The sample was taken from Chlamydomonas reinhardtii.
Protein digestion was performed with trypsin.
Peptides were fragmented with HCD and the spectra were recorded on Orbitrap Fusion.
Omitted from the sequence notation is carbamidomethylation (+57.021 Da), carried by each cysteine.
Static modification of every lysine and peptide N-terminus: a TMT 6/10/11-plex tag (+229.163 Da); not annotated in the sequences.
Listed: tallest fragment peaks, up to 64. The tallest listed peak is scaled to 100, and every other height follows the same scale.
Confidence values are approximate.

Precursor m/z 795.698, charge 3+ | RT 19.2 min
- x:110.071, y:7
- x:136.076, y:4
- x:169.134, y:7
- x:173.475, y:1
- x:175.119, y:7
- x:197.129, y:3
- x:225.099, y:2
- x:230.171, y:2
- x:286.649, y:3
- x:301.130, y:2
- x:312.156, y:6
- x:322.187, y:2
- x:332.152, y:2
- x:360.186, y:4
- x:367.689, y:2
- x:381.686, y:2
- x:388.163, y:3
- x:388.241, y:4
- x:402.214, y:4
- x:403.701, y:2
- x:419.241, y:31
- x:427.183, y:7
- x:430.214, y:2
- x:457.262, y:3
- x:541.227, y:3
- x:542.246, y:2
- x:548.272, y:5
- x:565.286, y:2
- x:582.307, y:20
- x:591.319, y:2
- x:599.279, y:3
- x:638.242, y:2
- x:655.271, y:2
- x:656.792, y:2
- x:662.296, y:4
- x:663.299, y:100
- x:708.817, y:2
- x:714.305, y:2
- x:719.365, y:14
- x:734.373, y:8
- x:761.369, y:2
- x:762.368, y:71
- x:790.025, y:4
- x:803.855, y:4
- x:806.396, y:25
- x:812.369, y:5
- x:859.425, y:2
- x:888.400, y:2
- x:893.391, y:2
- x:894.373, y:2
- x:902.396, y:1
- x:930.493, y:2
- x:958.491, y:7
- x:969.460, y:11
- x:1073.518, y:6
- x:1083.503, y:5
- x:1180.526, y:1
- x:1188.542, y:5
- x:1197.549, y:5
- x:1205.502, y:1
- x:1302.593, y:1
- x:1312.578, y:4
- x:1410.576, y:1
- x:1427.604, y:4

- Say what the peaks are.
  175.119 is y(1)+ +R, 322.187 is y(2)+ +F, 419.241 is y(3)+ +P, 582.307 is y(4)+ +Y, 719.365 is y(5)+ +H, 360.186 is y(5)++, 806.396 is y(6)+ +S, 403.701 is y(6)++, 969.460 is y(7)+ +Y, 1083.503 is y(8)+ +N, 1197.549 is y(9)+ +N, 599.279 is y(9)++, 1312.578 is y(10)+ +D, 656.792 is y(10)++, 1427.604 is y(11)+ +D, 714.305 is y(11)++, 812.369 is y(13)++ +PV, 388.241 is b(2)+ +GT, 548.272 is b(3)+ +C, 663.299 is b(4)+ +D, 762.368 is b(5)+ +V, 859.425 is b(6)+ +P, 958.491 is b(7)+ +V, 1073.518 is b(8)+ +D, 1188.542 is b(9)+ +D, 1302.593 is b(10)+ +N, 902.396 is b(14)++, 402.214 is y(3)-NH3+, 1180.526 is y(9)-NH3+, 1410.576 is y(11)-NH3+, 803.855 is y(13)-NH3++, 893.391 is b(14)-H2O++, 734.373 is a(5)+, 930.493 is a(7)+, 790.025 is precursor-NH3+++, 169.134 is int(VP-CO), 197.129 is int(VP), 225.099 is int(SH), 301.130 is int(HY), 312.156 is int(DVP), 388.163 is int(YSH), 427.183 is int(PVDD), 541.227 is int(PVDDN), 655.271 is int(PVDDNN), 110.071 is imm(H), 136.076 is imm(Y), 230.171 is whole tag

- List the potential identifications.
  GTCDVPVDDNNYSHYPFR
Reliability: 99%

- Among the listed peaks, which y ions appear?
  y1, y2, y3, y4, y5, y6, y7, y8, y9, y10, y11 and y13.

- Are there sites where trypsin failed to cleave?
  None were missed.